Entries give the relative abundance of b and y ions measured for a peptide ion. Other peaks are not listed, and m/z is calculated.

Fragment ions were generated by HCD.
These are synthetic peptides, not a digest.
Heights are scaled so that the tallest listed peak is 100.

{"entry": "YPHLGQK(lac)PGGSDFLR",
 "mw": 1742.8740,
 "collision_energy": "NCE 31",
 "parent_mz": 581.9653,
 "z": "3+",
 "msms": [[848.426, 100, "y8"], [751.373, 40, "y7"], [424.717, 35, "y8++"], [175.119, 27, "y1"], [696.346, 24, "b6"], [550.298, 23, "y4"], [694.352, 15, "y6"], [398.182, 15, "b3"], [896.462, 15, "b7"], [435.271, 13, "y3"], [511.266, 13, "b4"], [448.735, 12, "b7++"], [728.846, 8, "b13++"], [568.288, 6, "b5"], [261.123, 4, "b2"], [1048.542, 4, "y9"], [288.203, 3, "y2"], [637.330, 3, "y5"], [525.772, 2, "b9++"], [1107.558, 2, "b10"], [554.283, 1, "b10++"]]}

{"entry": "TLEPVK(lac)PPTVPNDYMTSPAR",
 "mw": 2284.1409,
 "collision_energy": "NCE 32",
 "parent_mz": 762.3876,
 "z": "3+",
 "msms": [[1151.515, 100, "y10"], [773.372, 89, "y14++"], [215.139, 82, "b2"], [576.261, 79, "y10++"], [175.119, 77, "y1"], [740.419, 76, "b6"], [430.241, 56, "y4"], [825.392, 46, "y7"], [662.329, 44, "y6"], [531.289, 44, "y5"], [940.419, 39, "y8"], [343.209, 37, "y3"], [1054.462, 24, "y9"], [344.182, 23, "b3"], [1035.572, 19, "b9"], [1545.737, 15, "y14"], [625.795, 9, "y11++"], [540.303, 7, "b5"], [1250.583, 7, "y11"], [1134.641, 7, "b10"], [1448.684, 6, "y13"], [928.461, 4, "b16++"], [971.977, 4, "b17++"], [441.234, 3, "b4"], [370.713, 3, "b6++"], [518.290, 2, "b9++"], [971.491, 2, "y17++"], [172.108, 2, "y3++"], [266.148, 1, "y5++"], [837.472, 1, "b7"]]}

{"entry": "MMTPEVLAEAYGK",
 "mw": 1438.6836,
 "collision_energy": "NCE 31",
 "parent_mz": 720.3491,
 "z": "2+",
 "msms": [[263.088, 100, "b2"], [1076.562, 88, "y10"], [751.398, 58, "y7"], [147.113, 57, "y1"], [850.467, 51, "y8"], [638.314, 49, "y6"], [538.785, 41, "y10++"], [364.136, 39, "b3"], [438.235, 35, "y4"], [204.134, 33, "y2"], [589.309, 29, "y11++"], [979.509, 22, "y9"], [1177.610, 20, "y11"], [367.198, 18, "y3"], [873.421, 12, "b8"], [567.277, 11, "y5"], [689.300, 6, "b6"], [1002.463, 6, "b9"], [1236.564, 4, "b11"], [590.231, 2, "b5"]]}

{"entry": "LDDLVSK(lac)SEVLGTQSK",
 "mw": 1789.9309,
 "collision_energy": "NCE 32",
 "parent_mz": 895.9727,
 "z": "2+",
 "msms": [[344.145, 100, "b3"], [1235.648, 53, "y11"], [457.229, 30, "b4"], [948.500, 27, "y9"], [520.273, 26, "y5"], [633.357, 22, "y6"], [229.118, 20, "b2"], [861.468, 15, "y8"], [618.328, 14, "y11++"], [1334.716, 13, "y12"], [732.425, 12, "y7"], [234.145, 10, "y2"], [1148.616, 9, "y10"], [362.203, 9, "y3"], [556.298, 9, "b5"], [147.113, 8, "y1"], [463.251, 7, "y4"], [930.478, 7, "b8"], [643.330, 5, "b6"], [1059.520, 3, "b9"], [843.446, 2, "b7"], [1447.800, 1, "y13"], [664.851, 1, "b12++"], [715.375, 1, "b13++"], [779.404, 1, "b14++"], [839.431, 1, "y15++"], [1562.827, 1, "y14"]]}

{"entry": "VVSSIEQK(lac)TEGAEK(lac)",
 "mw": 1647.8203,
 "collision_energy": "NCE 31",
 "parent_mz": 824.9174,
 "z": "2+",
 "msms": [[1163.543, 100, "y9"], [199.144, 92, "b2"], [1450.691, 67, "y12"], [286.176, 27, "b3"], [1276.627, 24, "y10"], [373.208, 16, "b4"], [1363.659, 15, "y11"], [582.275, 13, "y9++"], [486.292, 8, "b5"], [638.817, 8, "y10++"], [1549.759, 3, "y13"], [682.333, 2, "y11++"], [615.814, 1, "b11++"], [725.849, 1, "y12++"], [219.134, 1, "y1"], [651.333, 1, "b12++"]]}